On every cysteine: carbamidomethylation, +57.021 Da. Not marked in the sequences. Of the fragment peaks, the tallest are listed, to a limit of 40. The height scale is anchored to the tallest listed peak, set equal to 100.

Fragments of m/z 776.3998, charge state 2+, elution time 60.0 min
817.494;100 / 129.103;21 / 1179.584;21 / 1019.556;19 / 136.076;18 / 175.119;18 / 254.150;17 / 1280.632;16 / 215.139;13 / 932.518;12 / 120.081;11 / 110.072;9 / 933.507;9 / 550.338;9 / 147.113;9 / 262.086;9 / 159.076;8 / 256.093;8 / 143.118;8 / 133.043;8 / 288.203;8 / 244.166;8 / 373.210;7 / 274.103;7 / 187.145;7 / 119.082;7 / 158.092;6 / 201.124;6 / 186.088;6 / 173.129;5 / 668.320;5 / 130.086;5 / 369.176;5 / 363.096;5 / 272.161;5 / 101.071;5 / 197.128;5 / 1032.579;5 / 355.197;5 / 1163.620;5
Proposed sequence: GTLTCSDPGIYVLR
Estimated confidence: probable, 90%
PTMs: only the fixed ones
Theoretical neutral mass: 1550.7763 Da
Explained intensity: 70%
Cleavages seen: 9 of 13
Species: Homo sapiens
Neutral mass: 1550.785 Da
Order taken from the database: G1-T2, P8-I10, Y11-V12
Ion assignments:
- 133.043: immonium C(cam)
- 136.076: immonium Y
- 158.092: y(1)-17
- 159.076: b(2)
- 175.119: y(1)
- 187.145: int TL-28
- 197.128: int TL-18
- 215.139: int TL
- 244.166: a(3)
- 254.150: b(3)-18
- 262.086: int TC
- 272.161: b(3)
- 288.203: y(2)
- 355.197: b(4)-18
- 363.096: int CSD
- 373.210: b(4)
- 550.338: y(4)
- 817.494: y(7)
- 932.518: y(8)
- 1019.556: y(9)
- 1179.584: y(10)
- 1280.632: y(11)

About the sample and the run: Origin (species): Homo sapiens. Dissociation method: HCD.